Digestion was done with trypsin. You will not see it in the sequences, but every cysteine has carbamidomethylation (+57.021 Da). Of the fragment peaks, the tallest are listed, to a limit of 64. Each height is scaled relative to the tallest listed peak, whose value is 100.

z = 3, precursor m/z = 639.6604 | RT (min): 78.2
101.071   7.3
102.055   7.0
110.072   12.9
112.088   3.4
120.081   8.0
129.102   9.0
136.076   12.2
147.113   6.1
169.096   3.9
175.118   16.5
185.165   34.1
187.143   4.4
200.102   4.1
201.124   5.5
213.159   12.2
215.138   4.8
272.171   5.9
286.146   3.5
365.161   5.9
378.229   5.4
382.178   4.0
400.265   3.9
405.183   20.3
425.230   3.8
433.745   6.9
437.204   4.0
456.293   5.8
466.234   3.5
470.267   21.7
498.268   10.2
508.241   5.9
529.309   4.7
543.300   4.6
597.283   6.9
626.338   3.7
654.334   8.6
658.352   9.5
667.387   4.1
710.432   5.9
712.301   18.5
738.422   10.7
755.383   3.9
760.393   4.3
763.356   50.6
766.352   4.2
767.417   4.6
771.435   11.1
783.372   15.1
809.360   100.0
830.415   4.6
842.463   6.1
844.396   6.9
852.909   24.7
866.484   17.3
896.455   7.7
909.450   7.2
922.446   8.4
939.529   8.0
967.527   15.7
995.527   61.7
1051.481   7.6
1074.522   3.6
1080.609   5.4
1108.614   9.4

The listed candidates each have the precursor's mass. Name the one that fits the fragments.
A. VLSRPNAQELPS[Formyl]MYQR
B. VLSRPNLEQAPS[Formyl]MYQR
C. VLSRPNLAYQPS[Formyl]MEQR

A: VLSRPNAQELPS[Formyl]MYQR. The b and y ions that match come to 19 for A, 12 for B and 6 for C.

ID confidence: fairly high
Fragment annotation: 175.118 [y1], 466.234 [y3], 597.283 [y4], 712.301 [y5], 809.360 [y6], 405.183 [y6²⁺], 922.446 [y7], 1051.481 [y8], 852.909 [y14²⁺], 909.450 [y15²⁺], 213.159 [b2], 456.293 [b4], 667.387 [b6], 738.422 [b7], 866.484 [b8], 433.745 [b8²⁺], 995.527 [b9], 498.268 [b9²⁺], 1108.614 [b10], 286.146 [y2-NH3], 844.396 [y14-NH3²⁺], 425.230 [b8-NH3²⁺], 185.165 [a2], 710.432 [a7], 967.527 [a9], 1080.609 [a10], 200.102 [int(AQ)], 201.124 [int(LS)], 101.071 [Imm-Q], 102.055 [Imm-E], 112.088 [Imm-R-NH3], 136.076 [Imm-Y]